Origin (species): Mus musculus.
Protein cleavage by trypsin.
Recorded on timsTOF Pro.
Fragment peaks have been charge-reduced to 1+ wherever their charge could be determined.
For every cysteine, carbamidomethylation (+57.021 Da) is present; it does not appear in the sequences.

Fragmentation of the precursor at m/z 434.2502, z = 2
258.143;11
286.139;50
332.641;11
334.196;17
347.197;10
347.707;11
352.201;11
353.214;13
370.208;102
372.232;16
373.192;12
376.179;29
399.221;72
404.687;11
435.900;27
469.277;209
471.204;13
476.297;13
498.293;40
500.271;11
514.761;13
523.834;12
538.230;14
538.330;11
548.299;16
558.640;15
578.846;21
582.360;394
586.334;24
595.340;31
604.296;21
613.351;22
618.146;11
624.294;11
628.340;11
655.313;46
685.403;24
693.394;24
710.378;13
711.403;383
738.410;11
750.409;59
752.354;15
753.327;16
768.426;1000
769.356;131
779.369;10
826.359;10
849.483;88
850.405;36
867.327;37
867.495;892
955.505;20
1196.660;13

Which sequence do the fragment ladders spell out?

With m/z 434.2502 and charge 2+, the precursor has a neutral mass of 866.486 Da.

We read the y series from the C-terminus, starting from water plus a proton (19.018):
y(n) 370.208: +351.190 = residues not identified by this step
y(n) 469.277: +99.069 = V
y(n) 582.360: +113.083 = L/I
y(n) 711.403: +129.043 = E
y(n) 768.426: +57.023 = G
Interval from the last y ion to the full peptide (MH+): 99.07 = V

b ladder as read from the N-terminus, with a proton (1.007) as the base:
b(n) 286.139: +285.132 = a gap that may be E + R, or V + W (this step gives no order)
b(n) 399.221: +113.082 = L/I
b(n) 498.293: +99.072 = V
From the last b ion up to MH+ less water: 351.19 = residues not identified by this step

Result: VGELV[351.190], incomplete where a mass is shown. L stands for leucine or isoleucine, which have the same mass.

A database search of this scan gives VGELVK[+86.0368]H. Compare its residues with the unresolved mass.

K[+86.0368]H accounts for the 351.190 gap (calc. 351.191).
Whole peptide: calculated 866.486 Da, measured 866.486.

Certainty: high, 90%
Peak labels: 370.208 (y2), 469.277 (y3), 582.360 (y4), 711.403 (y5), 768.426 (y6), 286.139 (b3), 399.221 (b4), 498.293 (b5), 693.394 (y5-H2O), 347.197 (y5-H2O++), 750.409 (y6-H2O), 347.707 (b6-H2O++), 258.143 (a3), 867.495 (precursor)